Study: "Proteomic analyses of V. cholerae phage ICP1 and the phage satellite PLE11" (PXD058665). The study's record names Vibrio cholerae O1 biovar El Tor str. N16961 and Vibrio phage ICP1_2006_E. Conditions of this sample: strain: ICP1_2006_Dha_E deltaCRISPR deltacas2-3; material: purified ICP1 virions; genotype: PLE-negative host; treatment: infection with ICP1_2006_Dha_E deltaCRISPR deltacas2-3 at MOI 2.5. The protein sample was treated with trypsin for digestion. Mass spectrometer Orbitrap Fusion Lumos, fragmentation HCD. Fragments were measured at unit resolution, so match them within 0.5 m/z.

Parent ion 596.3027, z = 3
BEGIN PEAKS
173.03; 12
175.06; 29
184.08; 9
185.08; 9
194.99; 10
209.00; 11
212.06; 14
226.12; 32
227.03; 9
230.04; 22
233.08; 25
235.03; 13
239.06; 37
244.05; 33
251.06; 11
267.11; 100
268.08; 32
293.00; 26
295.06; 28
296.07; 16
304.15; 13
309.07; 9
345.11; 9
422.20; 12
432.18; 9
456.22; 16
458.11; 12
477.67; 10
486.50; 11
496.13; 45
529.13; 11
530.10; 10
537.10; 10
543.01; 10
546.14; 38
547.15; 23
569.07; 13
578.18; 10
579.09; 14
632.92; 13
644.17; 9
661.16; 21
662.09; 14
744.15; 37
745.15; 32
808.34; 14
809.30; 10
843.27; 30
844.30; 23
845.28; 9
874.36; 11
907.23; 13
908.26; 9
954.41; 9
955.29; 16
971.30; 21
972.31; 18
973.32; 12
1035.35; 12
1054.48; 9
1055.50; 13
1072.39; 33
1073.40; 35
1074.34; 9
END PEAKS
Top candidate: FFIDKTQVM(+15.99)DNKER - confident
Molecular formula: C78H123N21O25S; Monoisotopic mass: 1785.8720 Da; Error: +8.0 ppm; Bonds covered: 11 of 13; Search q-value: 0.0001; Protein match: Uncharacterized protein ORF85 (ORF85, F1D1A7); Measured neutral mass: 1785.886 Da; Residues the ladder does not order: I3-D4
Peaks accounted for: 175.06: y(1), 304.15: y(2), 432.18: y(3), 546.14: y(4), 661.16: y(5), 808.34: y(6), 907.23: y(7), 1035.35: y(8), 569.07: y(9)++, 632.92: y(10)++, 295.06: b(2), 644.17: y(5)-NH3, 267.11: a(2), 908.26: y(7) M+1